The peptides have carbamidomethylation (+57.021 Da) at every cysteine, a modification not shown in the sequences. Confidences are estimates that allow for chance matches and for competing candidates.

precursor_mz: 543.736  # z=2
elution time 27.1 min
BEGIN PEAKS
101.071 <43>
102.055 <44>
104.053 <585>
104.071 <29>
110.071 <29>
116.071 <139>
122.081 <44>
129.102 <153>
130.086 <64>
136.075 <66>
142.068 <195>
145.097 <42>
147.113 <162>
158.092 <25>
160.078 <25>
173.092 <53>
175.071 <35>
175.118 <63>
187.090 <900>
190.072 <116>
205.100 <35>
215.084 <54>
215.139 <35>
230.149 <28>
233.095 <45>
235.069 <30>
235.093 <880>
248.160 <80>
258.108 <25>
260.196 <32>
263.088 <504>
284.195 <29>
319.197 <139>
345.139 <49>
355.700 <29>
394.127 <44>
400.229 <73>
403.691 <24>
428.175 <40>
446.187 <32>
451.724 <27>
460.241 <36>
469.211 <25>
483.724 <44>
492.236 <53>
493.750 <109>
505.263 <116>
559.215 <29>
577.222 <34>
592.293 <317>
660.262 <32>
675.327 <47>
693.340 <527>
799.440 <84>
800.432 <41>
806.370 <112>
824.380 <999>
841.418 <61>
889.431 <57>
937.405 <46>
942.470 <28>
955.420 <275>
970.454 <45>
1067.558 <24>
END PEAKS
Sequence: MMMTSGEATK
Probability: 99%
Modified residues: none; Elemental formula: C42H75N11O16S3; Cleavages seen: 8 of 9
Annotation:
BEGIN PEAKS
101.071 <43> [?]
102.055 <44> [Imm-E]
104.053 <585> [Imm-M]
104.071 <29> [?]
110.071 <29> [?]
116.071 <139> [?]
122.081 <44> [?]
129.102 <153> [y1-H2O+]
130.086 <64> [y1-NH3+]
136.075 <66> [?]
142.068 <195> [?]
145.097 <42> [internal AT-CO]
147.113 <162> [y1+]
158.092 <25> [?]
160.078 <25> [?]
173.092 <53> [internal AT]
175.071 <35> [?]
175.118 <63> [?]
187.090 <900> [?]
190.072 <116> [?]
205.100 <35> [internal MT-CO]
215.084 <54> [internal MT-H2O]
215.139 <35> [?]
230.149 <28> [y2-H2O+]
233.095 <45> [internal MT]
235.069 <30> [?]
235.093 <880> [a2+]
248.160 <80> [y2+]
258.108 <25> [internal GEA]
260.196 <32> [?]
263.088 <504> [b2+]
284.195 <29> [?]
319.197 <139> [y3+]
345.139 <49> [internal SGEA]
355.700 <29> [?]
394.127 <44> [b3+]
400.229 <73> [?]
403.691 <24> [y8-H2O++]
428.175 <40> [?]
446.187 <32> [?]
451.724 <27> [?]
460.241 <36> [?]
469.211 <25> [y9-H2O++]
483.724 <44> [?]
492.236 <53> [?]
493.750 <109> [?]
505.263 <116> [y5+]
559.215 <29> [?]
577.222 <34> [?]
592.293 <317> [y6+]
660.262 <32> [?]
675.327 <47> [y7-H2O+]
693.340 <527> [y7+]
799.440 <84> [?]
800.432 <41> [?]
806.370 <112> [y8-H2O+]
824.380 <999> [y8+]
841.418 <61> [?]
889.431 <57> [?]
937.405 <46> [y9-H2O+]
942.470 <28> [?]
955.420 <275> [y9+]
970.454 <45> [?]
1067.558 <24> [?]
END PEAKS

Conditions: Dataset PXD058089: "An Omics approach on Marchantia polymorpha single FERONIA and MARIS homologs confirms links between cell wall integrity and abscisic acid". Organism of origin: Marchantia polymorpha. The sample: run type: fraction series; material: thallus with rhizoids; pooled conditions: Tak-1, Tak-2, Mpfer-1, Mpmri-1; extract: strong cation exchange fractionation; fraction: SCX fraction 6. Protein digestion was performed with trypsin. Instrument: Q Exactive Plus; fragmentation: HCD.